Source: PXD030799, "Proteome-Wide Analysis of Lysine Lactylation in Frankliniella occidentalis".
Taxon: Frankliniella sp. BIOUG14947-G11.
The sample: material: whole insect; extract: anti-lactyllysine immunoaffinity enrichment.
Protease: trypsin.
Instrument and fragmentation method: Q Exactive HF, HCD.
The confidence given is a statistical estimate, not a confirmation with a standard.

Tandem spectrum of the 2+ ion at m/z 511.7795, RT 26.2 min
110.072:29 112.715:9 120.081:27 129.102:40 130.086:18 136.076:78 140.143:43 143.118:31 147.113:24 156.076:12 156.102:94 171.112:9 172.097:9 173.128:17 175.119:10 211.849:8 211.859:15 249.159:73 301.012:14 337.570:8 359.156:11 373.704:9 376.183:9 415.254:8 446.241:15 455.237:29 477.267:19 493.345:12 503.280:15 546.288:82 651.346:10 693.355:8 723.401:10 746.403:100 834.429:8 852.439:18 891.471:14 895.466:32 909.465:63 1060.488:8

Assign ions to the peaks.
y1-18 129.10; y1-17 130.09; Imm-Y 136.08; int. GI-28 143.12; y1 147.11; int. GI 171.11; a2 249.16; y3-17 359.16; y6^2 373.70; y3 376.18; y7^2 455.24; b3 477.27; y5 546.29; y6 746.40; y7 909.47

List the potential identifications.
IYK(+72.02)GINDK
How sure: 0.90
Also possible: n/a